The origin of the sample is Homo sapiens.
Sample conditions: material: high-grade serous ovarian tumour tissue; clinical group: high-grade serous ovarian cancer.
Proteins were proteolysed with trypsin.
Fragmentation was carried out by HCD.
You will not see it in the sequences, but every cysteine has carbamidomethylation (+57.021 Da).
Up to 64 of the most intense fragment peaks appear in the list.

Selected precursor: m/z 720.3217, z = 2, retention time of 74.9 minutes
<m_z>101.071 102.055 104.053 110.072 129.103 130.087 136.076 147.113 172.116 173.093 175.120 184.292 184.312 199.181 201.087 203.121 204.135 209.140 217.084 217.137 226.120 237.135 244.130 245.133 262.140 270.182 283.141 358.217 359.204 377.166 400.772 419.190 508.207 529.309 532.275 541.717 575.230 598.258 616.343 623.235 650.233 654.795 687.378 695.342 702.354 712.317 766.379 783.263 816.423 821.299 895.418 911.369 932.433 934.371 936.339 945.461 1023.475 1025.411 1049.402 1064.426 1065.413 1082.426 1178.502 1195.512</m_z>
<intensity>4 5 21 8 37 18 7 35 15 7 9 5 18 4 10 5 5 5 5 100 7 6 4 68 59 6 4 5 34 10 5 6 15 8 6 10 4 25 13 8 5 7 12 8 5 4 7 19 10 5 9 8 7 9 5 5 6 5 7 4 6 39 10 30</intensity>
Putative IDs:
1. MLLGNKCDMDDK	0.99
Monoisotopic mass: 1438.6255 Da
Explained intensity: 63%
Bonds covered: 11 of 11
Precursor neutral mass: 1438.629 Da
Fragment annotation: 104.053 = M immonium; 129.103 = y1-18; 130.087 = y1-17; 147.113 = y1; 217.137 = a2; 244.130 = y2-18; 245.133 = b2; 262.140 = y2; 358.217 = b3; 377.166 = y3; 508.207 = y4; 541.717 = y9(2+); 598.258 = y10(2+); 623.235 = y5; 654.795 = y11(2+); 783.263 = y6; 911.369 = y7; 932.433 = b8; 1025.411 = y8; 1082.426 = y9; 1178.502 = b10; 1195.512 = y10